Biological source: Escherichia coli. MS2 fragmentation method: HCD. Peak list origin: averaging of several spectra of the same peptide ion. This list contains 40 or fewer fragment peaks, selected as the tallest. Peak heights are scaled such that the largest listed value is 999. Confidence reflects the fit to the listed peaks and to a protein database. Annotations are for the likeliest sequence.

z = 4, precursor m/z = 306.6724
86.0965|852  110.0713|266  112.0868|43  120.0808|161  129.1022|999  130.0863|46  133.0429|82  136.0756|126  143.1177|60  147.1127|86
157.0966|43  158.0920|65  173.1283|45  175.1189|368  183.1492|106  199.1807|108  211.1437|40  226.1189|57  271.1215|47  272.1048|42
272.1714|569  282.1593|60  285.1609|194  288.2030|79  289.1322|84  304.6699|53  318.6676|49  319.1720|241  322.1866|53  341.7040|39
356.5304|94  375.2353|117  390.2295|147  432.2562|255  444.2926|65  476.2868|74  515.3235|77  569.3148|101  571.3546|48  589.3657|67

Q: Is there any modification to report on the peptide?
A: Yes, specifically carbamidomethylation on C3.

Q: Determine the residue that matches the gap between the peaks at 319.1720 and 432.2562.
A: A gap of 113.0842 fits leucine or isoleucine (L/I), residue mass 113.0841.

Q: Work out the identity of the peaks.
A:
- 86.0965: imm. L/I
- 110.0713: imm. H
- 112.0868: imm. R-17
- 129.1022: a2
- 133.0429: imm. C(cam)
- 157.0966: b2
- 158.0920: y1-17
- 175.1189: y1
- 183.1492: internal-PL-28
- 211.1437: internal-PL
- 285.1609: y5^2+
- 289.1322: a3
- 319.1720: y3
- 341.7040: y6^2+
- 356.5304: y9^3+
- 390.2295: y7^2+
- 432.2562: y4
- 569.3148: y5

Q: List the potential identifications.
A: GVC(+57.02)KPLHLGSR
Posterior probability: 99%
Alternatives: none close